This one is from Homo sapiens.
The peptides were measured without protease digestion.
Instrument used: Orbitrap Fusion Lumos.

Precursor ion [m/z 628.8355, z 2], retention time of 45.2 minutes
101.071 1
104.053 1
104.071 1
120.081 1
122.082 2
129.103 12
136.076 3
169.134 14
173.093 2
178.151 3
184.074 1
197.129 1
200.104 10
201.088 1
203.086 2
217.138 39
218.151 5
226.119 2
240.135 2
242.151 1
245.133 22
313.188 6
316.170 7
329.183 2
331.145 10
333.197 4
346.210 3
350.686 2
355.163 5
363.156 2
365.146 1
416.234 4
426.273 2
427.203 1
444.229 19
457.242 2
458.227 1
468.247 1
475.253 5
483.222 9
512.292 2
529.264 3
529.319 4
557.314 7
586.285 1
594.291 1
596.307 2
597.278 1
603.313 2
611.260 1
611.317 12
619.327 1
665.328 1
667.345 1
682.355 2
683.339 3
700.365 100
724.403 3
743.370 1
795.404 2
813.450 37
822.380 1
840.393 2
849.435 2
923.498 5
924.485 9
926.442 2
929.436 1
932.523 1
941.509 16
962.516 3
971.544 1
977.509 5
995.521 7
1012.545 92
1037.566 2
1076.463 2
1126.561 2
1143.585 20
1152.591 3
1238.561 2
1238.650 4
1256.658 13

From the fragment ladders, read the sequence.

The precursor at m/z 628.8355, charge 2+, has a neutral mass of 1255.656 Da.

With water plus a proton (19.018) as the starting point, the y ladder from the C-terminus reads:
y2 218.151: +199.133 = a mass that would fit A + K
y3 346.210: +128.059 = Q
y4 475.253: +129.043 = E
y5 603.313: +128.060 = Q
y6 700.365: +97.052 = P
y7 813.450: +113.085 = L/I
y8 941.509: +128.059 = Q
y9 1012.545: +71.036 = A
y10 1143.585: +131.040 = M
Whole peptide (MH+) minus the last y ion: 113.08 = L/I

b ladder, read from the N-terminal end, beginning with a proton (1.007):
b2 245.133: +244.126 = a mass that would fit F + P, or L/I + M
b3 316.170: +71.037 = A
b4 444.229: +128.059 = Q
b5 557.314: +113.085 = L/I

Sequence with mass gaps: LMAQLPQEQ[gap 199.133]. Any L could be I.

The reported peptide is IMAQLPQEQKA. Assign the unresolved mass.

KA accounts for the 199.133 gap (calc. 199.132).
The peptide's calculated mass is 1255.659 Da.

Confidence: 0.99
Fragment annotation: 700.37 is y6; 1012.55 is y9; 217.14 is a2; 813.45 is y7; 245.13 is b2; 1143.59 is y10; 444.23 is b4; 941.51 is y8; 611.32 is internal PQEQK; 200.10 is internal AQ; 331.15 is internal MAQ; 924.49 is y8-NH3; 483.22 is internal PQEQ; 316.17 is b3; 557.31 is b5; 995.52 is y9-NH3; 313.19 is internal AQL; 923.50 is y8-H2O; 355.16 is internal PQE; 218.15 is y2; 475.25 is y4; 529.32 is a5; 416.23 is a4; 683.34 is y6-NH3; 346.21 is y3; 329.18 is y3-NH3; 603.31 is y5; 457.24 is y4-H2O; 226.12 is internal PQ; 1126.56 is y10-NH3; 350.69 is y6^2; 203.09 is internal MA; 682.36 is y6-H2O; 242.15 is internal QL; 101.07 is imm(Q); 586.29 is y5-NH3; 104.05 is imm(M); 468.25 is internal LPQE; 458.23 is y4-NH3; 427.20 is b4-NH3